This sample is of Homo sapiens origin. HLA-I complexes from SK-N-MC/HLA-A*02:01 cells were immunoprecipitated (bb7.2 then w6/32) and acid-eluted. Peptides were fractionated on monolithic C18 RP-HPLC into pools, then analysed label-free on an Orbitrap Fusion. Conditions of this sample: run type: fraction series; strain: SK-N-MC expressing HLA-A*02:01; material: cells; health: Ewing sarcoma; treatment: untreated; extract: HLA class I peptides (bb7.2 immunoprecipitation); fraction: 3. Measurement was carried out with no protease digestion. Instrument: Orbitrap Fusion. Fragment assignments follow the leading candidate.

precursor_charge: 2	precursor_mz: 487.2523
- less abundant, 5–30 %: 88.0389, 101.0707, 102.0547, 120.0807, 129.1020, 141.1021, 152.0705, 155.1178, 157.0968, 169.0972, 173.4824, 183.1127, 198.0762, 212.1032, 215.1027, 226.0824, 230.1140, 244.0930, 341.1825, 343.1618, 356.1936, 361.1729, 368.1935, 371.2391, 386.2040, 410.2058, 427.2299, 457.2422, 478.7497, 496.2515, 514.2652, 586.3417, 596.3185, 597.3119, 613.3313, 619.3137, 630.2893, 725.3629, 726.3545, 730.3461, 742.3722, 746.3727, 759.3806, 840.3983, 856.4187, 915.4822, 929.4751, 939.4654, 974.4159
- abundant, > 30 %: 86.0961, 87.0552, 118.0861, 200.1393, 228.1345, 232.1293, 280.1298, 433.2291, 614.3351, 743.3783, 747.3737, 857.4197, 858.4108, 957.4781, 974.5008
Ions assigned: 118.0861 [y1 +V] | 232.1293 [y2 +N] | 361.1729 [y3 +E] | 746.3727 [y7] | 228.1345 [b2 +NI] | 356.1936 [b3 +Q] | 457.2422 [b4 +T] | 514.2652 [b5 +G] | 613.3313 [b6 +V] | 742.3722 [b7 +E] | 856.4187 [b8 +N] | 215.1027 [y2-NH3] | 343.1618 [y3-H2O] | 496.2515 [b5-H2O] | 87.0552 [a1] | 200.1393 [a2] | 386.2040 [int QTGV] | 86.0961 [L/I immonium] | 101.0707 [Q immonium] | 102.0547 [E immonium]
Candidates, best first: {"NIQTGVENV": "almost certain, 99%"}
Modified residues: none
Elemental formula: C40H68N12O16
Monoisotopic mass: 972.4876 Da
Precursor error: +2.5 ppm
Share of listed intensity explained: 36%
Backbone bonds with an ion: 7 of 8
Protein's organism: Homo sapiens
Order not shown by the fragments: N1-I2